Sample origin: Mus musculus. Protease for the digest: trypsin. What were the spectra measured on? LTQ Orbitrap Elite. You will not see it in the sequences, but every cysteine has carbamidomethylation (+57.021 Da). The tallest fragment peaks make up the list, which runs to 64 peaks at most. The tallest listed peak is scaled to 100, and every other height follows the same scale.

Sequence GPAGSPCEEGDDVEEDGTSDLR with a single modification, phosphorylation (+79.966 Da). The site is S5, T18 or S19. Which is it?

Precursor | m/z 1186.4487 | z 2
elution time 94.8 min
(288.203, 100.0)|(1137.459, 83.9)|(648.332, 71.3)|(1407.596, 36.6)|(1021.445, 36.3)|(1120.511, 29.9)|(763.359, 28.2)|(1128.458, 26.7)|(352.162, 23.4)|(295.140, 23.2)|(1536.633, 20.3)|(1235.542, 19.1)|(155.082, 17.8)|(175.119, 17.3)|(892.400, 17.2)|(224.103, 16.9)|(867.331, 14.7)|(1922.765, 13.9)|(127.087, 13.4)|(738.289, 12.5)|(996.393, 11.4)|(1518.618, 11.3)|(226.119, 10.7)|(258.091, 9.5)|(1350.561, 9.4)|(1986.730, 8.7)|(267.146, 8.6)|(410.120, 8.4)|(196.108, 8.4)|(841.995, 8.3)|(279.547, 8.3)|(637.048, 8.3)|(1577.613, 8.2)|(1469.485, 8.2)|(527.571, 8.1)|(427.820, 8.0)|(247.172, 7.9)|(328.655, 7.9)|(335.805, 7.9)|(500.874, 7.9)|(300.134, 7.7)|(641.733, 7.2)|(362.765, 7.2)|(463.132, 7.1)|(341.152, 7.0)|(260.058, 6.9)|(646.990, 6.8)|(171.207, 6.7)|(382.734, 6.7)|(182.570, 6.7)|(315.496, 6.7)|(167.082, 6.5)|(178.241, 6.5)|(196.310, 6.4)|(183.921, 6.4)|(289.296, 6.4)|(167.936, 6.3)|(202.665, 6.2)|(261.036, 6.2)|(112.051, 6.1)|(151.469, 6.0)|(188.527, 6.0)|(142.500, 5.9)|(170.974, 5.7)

Putting the modification on S5 matches y6 at 648.332, y9 at 1021.445 and y13 at 1407.596; putting it on T18 does not. Ion evidence (y6 at 648.332, y9 at 1021.445 and y13 at 1407.596) fits S5, not S19. The position is S5, as in GPAGS(+79.97)PCEEGDDVEEDGTSDLR.

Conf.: very strong
Assignments: 127.09 -> a2; 155.08 -> b2; 175.12 -> y1; 226.12 -> b3; 258.09 -> int PC; 288.20 -> y2; 352.16 -> b5-98; 648.33 -> y6; 738.29 -> b8-98; 763.36 -> y7; 867.33 -> b9-98; 892.40 -> y8; 996.39 -> y18-98^2; 1021.45 -> y9; 1120.51 -> y10; 1137.46 -> precursor-98^2; 1235.54 -> y11; 1350.56 -> y12; 1407.60 -> y13; 1518.62 -> y14-18; 1536.63 -> y14; 1922.77 -> y17; 1986.73 -> b20-98